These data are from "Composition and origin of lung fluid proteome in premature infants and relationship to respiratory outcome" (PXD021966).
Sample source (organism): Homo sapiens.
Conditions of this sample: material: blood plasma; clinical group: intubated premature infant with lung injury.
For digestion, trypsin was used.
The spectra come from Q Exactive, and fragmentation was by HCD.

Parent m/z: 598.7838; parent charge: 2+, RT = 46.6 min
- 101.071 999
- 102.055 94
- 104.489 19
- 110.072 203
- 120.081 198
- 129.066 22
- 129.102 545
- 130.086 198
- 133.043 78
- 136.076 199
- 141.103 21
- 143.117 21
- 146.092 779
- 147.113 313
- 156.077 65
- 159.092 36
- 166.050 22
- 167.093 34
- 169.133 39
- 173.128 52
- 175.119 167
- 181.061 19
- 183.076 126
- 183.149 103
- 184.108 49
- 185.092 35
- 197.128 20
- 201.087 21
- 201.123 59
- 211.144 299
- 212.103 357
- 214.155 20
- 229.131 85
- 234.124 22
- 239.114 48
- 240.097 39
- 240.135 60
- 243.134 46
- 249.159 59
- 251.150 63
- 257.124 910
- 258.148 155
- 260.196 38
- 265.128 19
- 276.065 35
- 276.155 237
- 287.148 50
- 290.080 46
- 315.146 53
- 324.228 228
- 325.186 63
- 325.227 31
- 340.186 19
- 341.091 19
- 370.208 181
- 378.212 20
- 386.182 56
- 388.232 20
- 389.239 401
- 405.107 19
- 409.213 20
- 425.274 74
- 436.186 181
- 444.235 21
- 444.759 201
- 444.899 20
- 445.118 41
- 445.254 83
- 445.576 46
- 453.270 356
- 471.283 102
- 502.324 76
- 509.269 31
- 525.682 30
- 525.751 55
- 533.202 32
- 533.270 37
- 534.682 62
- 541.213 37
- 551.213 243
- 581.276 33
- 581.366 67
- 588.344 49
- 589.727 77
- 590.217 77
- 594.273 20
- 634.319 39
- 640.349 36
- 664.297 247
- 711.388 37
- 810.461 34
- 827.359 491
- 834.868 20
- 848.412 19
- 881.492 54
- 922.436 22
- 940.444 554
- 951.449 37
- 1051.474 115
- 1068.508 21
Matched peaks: 147.113 -> y1; 276.155 -> y2; 436.186 -> y3; 551.213 -> y4; 664.297 -> y5; 827.359 -> y6; 940.444 -> y7; 1068.508 -> y8; 129.066 -> b1; 257.124 -> b2; 370.208 -> b3; 533.270 -> b4; 129.102 -> y1-H2O; 130.086 -> y1-NH3; 258.148 -> y2-H2O; 533.202 -> y4-H2O; 922.436 -> y7-H2O; 1051.474 -> y8-NH3; 525.751 -> y8-H2O(2+); 239.114 -> b2-H2O; 240.097 -> b2-NH3; 101.071 -> a1; 229.131 -> a2; 276.065 -> internal DC[Carbamidomethyl]; 290.080 -> internal C[Carbamidomethyl]E; 405.107 -> internal DC[Carbamidomethyl]E; 102.055 -> immonium E; 133.043 -> immonium C(cam); 136.076 -> immonium Y
Likeliest peptide: [Carbamidomethyl]-AQLYIDC[Carbamidomethyl]EK (prob. 0.85)
Calculated mass: 1195.5543 Da | Backbone bonds with an ion: 8 of 8 | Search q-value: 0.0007 | Protein: Thrombospondin-1 (THBS1, P07996) | Location: 165-173 | Organism: Homo sapiens | Observed mass: 1195.553 Da